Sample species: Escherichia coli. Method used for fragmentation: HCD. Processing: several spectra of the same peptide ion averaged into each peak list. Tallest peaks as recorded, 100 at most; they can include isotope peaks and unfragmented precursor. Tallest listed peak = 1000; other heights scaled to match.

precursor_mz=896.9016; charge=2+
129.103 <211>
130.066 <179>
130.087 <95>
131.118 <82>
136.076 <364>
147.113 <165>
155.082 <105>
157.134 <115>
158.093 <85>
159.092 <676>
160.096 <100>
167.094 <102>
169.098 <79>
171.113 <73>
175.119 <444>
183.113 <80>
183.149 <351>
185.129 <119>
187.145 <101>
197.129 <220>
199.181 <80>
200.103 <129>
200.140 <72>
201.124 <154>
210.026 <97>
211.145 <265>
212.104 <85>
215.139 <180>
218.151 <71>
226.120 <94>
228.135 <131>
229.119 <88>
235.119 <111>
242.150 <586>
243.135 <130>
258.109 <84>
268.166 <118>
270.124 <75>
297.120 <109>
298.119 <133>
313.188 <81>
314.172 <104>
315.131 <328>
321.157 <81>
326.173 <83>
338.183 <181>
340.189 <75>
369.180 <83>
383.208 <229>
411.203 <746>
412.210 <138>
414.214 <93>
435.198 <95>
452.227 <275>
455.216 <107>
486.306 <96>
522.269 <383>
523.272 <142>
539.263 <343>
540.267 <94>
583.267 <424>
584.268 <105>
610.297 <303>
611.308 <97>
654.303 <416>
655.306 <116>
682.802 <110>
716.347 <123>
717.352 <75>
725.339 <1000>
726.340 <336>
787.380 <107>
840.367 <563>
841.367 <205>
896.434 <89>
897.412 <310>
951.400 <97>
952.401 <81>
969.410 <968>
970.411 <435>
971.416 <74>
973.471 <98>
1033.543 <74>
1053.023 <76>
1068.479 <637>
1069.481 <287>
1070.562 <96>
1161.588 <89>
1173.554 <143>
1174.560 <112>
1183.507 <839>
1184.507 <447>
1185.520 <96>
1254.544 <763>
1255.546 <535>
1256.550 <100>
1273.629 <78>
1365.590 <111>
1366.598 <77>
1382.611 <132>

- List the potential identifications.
  Q[Gln->pyro-Glu]WLQADVEDAAMNYR
Assignment confidence: 0.99

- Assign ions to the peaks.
  y1 at 175.12, y2 at 338.18, y3 at 452.23, y4 at 583.27, y5 at 654.30, y7 at 840.37, y8 at 969.41, y10 at 1183.51, y11 at 1254.54, y12 at 1382.61, b2 at 298.12, b3 at 411.20, b4 at 539.26, b5 at 610.30, y1-17 at 158.09, y2-17 at 321.16, y3-17 at 435.20, y8-18 at 951.40, y12-18(2+) at 682.80, a2 at 270.12, a3 at 383.21, int. QA at 200.10, int. VE-28 at 201.12, int. VE at 229.12, int. LQ at 242.15, int. DAA at 258.11, int. LQA at 313.19, int. QAD at 315.13, immonium Y at 136.08, immonium W at 159.09, immonium W isotope at 160.10, b3 isotope at 412.21, b4 isotope at 540.27, y4 isotope at 584.27, b5 isotope at 611.31, y5 isotope at 655.31, y7 isotope at 841.37, y8-18 isotope at 952.40, y8 isotope at 970.41, y8 2nd isotope at 971.42, y10 isotope at 1184.51, y10 2nd isotope at 1185.52, y11 isotope at 1255.55, y11 2nd isotope at 1256.55